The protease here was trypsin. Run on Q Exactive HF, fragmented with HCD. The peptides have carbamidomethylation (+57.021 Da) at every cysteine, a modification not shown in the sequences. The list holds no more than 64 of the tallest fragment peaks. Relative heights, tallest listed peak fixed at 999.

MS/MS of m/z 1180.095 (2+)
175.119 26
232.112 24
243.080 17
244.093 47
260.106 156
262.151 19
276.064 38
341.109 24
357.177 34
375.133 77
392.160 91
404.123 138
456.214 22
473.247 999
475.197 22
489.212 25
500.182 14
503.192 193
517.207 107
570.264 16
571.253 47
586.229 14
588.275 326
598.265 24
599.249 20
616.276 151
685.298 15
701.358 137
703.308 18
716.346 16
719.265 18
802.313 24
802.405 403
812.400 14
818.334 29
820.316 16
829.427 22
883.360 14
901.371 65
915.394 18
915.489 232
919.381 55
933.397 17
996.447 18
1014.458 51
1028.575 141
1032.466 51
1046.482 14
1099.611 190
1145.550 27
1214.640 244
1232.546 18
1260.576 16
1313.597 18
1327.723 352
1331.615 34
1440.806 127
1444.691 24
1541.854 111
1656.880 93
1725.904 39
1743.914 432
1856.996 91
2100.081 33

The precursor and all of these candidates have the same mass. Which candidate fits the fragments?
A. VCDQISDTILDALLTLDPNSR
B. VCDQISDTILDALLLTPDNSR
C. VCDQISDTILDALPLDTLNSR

Best fit: A
Count the b and y ions that match: 29 for A, 27 for B and 25 for C.

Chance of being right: 99%
Fragment annotation:
- 175.119: y(1)
- 232.112: a(2)
- 244.093: int(DQ)
- 260.106: b(2)
- 262.151: y(2)
- 276.064: int(CD)
- 357.177: int(DQI)
- 375.133: b(3)
- 404.123: int(CDQ)
- 473.247: y(4)
- 475.197: a(4)
- 503.192: b(4)
- 517.207: int(CDQI)
- 570.264: y(5)-H2O
- 571.253: y(5)-NH3
- 588.275: y(5)
- 598.265: b(5)-H2O
- 599.249: b(5)-NH3
- 616.276: b(5)
- 685.298: b(6)-H2O
- 701.358: y(6)
- 703.308: b(6)
- 802.405: y(7)
- 818.334: b(7)
- 901.371: b(8)-H2O
- 915.489: y(8)
- 919.381: b(8)
- 1014.458: b(9)-H2O
- 1028.575: y(9)
- 1032.466: b(9)
- 1099.611: y(10)
- 1145.550: b(10)
- 1214.640: y(11)
- 1260.576: b(11)
- 1313.597: b(12)-H2O
- 1327.723: y(12)
- 1331.615: b(12)
- 1440.806: y(13)
- 1444.691: b(13)
- 1541.854: y(14)
- 1656.880: y(15)
- 1725.904: y(16)-H2O
- 1743.914: y(16)
- 1856.996: y(17)
- 2100.081: y(19)